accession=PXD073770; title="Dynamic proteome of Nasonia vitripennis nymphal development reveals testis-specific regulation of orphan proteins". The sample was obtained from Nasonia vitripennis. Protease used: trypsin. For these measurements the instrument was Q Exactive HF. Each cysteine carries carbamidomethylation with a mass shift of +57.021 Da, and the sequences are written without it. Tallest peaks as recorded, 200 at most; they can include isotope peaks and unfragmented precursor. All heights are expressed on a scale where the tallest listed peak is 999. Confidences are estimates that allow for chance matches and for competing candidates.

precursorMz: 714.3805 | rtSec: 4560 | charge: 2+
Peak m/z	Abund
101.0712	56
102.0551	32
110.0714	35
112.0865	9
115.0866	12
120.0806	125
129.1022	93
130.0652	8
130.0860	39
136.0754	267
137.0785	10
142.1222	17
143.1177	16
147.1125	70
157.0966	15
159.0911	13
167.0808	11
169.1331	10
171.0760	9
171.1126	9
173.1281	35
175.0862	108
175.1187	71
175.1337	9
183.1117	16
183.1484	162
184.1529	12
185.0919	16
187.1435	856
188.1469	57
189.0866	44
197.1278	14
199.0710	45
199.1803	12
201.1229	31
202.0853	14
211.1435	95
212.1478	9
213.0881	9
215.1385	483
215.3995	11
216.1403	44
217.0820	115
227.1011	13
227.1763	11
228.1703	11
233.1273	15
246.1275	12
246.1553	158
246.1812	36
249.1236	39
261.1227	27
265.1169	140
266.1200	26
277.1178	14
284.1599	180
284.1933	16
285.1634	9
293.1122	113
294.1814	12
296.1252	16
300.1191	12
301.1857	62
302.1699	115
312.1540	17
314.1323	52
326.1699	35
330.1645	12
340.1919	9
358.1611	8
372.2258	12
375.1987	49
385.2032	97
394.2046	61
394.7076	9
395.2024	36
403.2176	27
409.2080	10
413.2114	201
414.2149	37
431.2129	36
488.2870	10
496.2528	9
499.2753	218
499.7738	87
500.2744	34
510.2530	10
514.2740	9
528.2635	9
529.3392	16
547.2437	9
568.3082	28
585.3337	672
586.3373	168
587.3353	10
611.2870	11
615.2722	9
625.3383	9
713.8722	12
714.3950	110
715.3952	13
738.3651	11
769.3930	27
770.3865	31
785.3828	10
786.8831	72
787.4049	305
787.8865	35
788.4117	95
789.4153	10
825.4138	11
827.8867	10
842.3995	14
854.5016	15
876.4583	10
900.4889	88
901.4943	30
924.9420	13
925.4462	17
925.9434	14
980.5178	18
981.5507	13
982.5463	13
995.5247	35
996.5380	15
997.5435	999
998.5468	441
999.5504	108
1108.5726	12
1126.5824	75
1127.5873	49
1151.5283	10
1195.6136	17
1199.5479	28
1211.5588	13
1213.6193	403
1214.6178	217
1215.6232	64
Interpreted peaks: y(1) 175.1187; y(2) 246.1553; y(3) 375.1987; y(4) 488.2870; y(5) 585.3337; y(6) 787.4049; y(6)++ 394.2046; y(7) 900.4889; y(8) 997.5435; y(8)++ 499.2753; y(9) 1126.5824; y(10) 1213.6193; b(2) 215.1385; b(3) 302.1699; b(4) 431.2129; b(5) 528.2635; y(5)-NH3 568.3082; y(6)-H2O 769.3930; y(6)-NH3 770.3865; y(6)-H2O++ 385.2032; y(8)-NH3 980.5178; y(9)-H2O 1108.5726; y(10)-H2O 1195.6136; b(2)-H2O 197.1278; b(3)-H2O 284.1599; b(5)-H2O 510.2530; b(7)-H2O 825.4138; a(2) 187.1435; a(4) 403.2176; int(LS-CO) 173.1281; int(LS-H2O) 183.1117; int(PI-CO) 183.1484; int(SE-CO) 189.0866; int(SE-H2O) 199.0710; int(LS) 201.1229; int(PI) 211.1435; int(SE) 217.0820; int(EP) 227.1011; int(SEP-H2O) 296.1252; int(LSE-H2O) 312.1540; int(SEP) 314.1323; int(LSE) 330.1645; imm E 102.0551; imm R-NH3 112.0865; imm W 159.0911; int(PI-CO) M+1 184.1529; a(2) M+1 188.1469; int(PI) M+1 212.1478; b(2) M+1 216.1403; b(3)-H2O M+1 285.1634; y(6)++ M+1 394.7076; y(8)++ M+1 499.7738; y(8)++ M+2 500.2744; y(5) M+1 586.3373; y(5) M+2 587.3353; y(6) M+1 788.4117; y(6) M+2 789.4153; y(7) M+1 901.4943; y(8) M+1 998.5468; y(8) M+2 999.5504; y(9) M+1 1127.5873; y(10) M+1 1214.6178; y(10) M+2 1215.6232
Plausible peptides:
- TLSEPIW(ox)PIEAR 90%
Calculated monoisotopic mass: 1426.7456 Da | Precursor error: +0.6 ppm | Matched intensity: 75% | Bond coverage: 10 of 11 | From protein: Beta-ureidopropionase (100114526, A0A7M7G229) | Species: Nasonia vitripennis | Measured neutral mass: 1426.746 Da